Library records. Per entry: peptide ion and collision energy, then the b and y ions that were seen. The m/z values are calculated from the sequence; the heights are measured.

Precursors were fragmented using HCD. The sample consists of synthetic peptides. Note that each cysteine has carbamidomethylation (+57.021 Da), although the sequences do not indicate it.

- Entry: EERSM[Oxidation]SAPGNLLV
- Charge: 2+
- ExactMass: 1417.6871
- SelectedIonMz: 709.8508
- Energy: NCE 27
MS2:
231.170 Th, 15 y2
515.319 Th, 3 y5
538.227 Th, 32 b10++
594.769 Th, 100 b11++
612.372 Th, 26 y6
649.261 Th, 3 b5
651.311 Th, 16 b12++
736.293 Th, 3 b6
807.330 Th, 46 b7
917.476 Th, 1 y9
961.404 Th, 2 b9
1004.508 Th, 10 y10
1075.447 Th, 16 b10
1188.531 Th, 25 b11
1301.615 Th, 1 b12

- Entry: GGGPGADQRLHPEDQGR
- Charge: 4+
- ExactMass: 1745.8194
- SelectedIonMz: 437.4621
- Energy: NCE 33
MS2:
115.050 Th, 18 b2
172.072 Th, 8 b3
175.119 Th, 7 y1
232.140 Th, 2 y2
351.164 Th, 100 y6++
360.199 Th, 19 y3
412.546 Th, 84 y10+++
419.694 Th, 3 y7++
450.888 Th, 3 y11+++
474.568 Th, 4 y12+++
475.226 Th, 23 y4
476.236 Th, 3 y8++
493.575 Th, 90 y13+++
525.926 Th, 73 y14+++
544.933 Th, 28 y15+++
554.286 Th, 3 y9++
604.269 Th, 18 y5
618.316 Th, 17 y10++
675.829 Th, 8 y11++
701.321 Th, 32 y6
711.348 Th, 7 y12++
739.858 Th, 35 y13++

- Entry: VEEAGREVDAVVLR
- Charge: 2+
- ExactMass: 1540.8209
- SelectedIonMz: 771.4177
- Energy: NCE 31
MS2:
175.119 Th, 62 y1
229.118 Th, 14 b2
288.203 Th, 11 y2
358.161 Th, 5 b3
528.751 Th, 12 b10++
557.377 Th, 95 y5
578.286 Th, 12 b11++
592.841 Th, 55 y11++
642.321 Th, 5 b6
657.362 Th, 60 y12++
900.515 Th, 20 y8
985.458 Th, 100 b9
1056.496 Th, 18 b10
1155.564 Th, 33 b11
1254.632 Th, 21 b12
1367.717 Th, 28 b13

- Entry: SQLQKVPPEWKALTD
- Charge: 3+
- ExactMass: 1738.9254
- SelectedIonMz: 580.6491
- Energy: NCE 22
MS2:
134.045 Th, 10 y1
216.098 Th, 31 b2
235.092 Th, 4 y2
329.182 Th, 3 b3
342.706 Th, 4 b6++
391.232 Th, 13 b7++
439.758 Th, 3 b8++
457.241 Th, 5 b4
480.245 Th, 3 y8++
504.280 Th, 3 b9++
528.772 Th, 100 y9++
585.336 Th, 7 b5
642.353 Th, 5 y11++
684.404 Th, 42 b6
706.383 Th, 20 y12++
733.388 Th, 6 y6
753.427 Th, 6 b13++
762.925 Th, 58 y13++
803.951 Th, 4 b14++
959.483 Th, 19 y8
1056.536 Th, 14 y9

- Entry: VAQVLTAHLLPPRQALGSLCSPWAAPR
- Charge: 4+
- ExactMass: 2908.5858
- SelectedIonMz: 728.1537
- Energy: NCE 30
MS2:
171.113 Th, 26 b2
175.119 Th, 16 y1
272.172 Th, 12 y2
299.171 Th, 19 b3
343.209 Th, 16 y3
349.193 Th, 88 y6++
392.709 Th, 23 y7++
398.240 Th, 12 b4
414.246 Th, 44 y4
467.279 Th, 7 b9++
472.724 Th, 8 y8++
523.821 Th, 5 b10++
600.325 Th, 37 y5
618.363 Th, 6 b18+++
693.353 Th, 10 y13++
697.378 Th, 100 y6
697.382 Th, 100 y19+++
784.410 Th, 41 y7
820.468 Th, 7 b8
835.433 Th, 9 y15++
838.125 Th, 13 y23+++
871.148 Th, 7 y24+++
927.041 Th, 23 b18++
932.486 Th, 25 y17++
944.441 Th, 20 y8
983.583 Th, 20 b19++
1046.636 Th, 21 b10
1063.599 Th, 16 b20++
1107.115 Th, 18 b21++
1149.618 Th, 6 y21++

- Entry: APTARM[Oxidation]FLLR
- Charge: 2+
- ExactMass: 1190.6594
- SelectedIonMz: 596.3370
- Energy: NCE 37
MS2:
169.097 Th, 13 b2
175.119 Th, 100 y1
270.145 Th, 6 b3
288.203 Th, 6 y2
341.182 Th, 3 b4
396.197 Th, 2 b7++
401.287 Th, 5 y3
497.283 Th, 9 b5
512.292 Th, 4 y8++
548.355 Th, 11 y4
695.391 Th, 3 y5
791.387 Th, 3 b7
904.471 Th, 3 b8
1017.555 Th, 3 b9

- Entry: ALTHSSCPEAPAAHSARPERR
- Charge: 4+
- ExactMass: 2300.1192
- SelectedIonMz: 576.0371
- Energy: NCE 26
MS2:
175.119 Th, 8 y1
185.128 Th, 2 b2
379.169 Th, 3 b7++
416.562 Th, 48 y11+++
427.695 Th, 3 b8++
436.246 Th, 3 y7++
440.241 Th, 17 y12+++
492.216 Th, 22 b9++
504.776 Th, 5 y8++
515.606 Th, 13 y14+++
527.735 Th, 9 b10++
540.294 Th, 5 y9++
575.813 Th, 40 y10++
624.339 Th, 100 y11++
626.971 Th, 3 y17+++
659.858 Th, 33 y12++
706.340 Th, 3 y19+++
724.379 Th, 3 y13++
757.330 Th, 24 b7
759.344 Th, 2 b15++
772.906 Th, 6 y14++
983.425 Th, 10 b9
1054.462 Th, 15 b10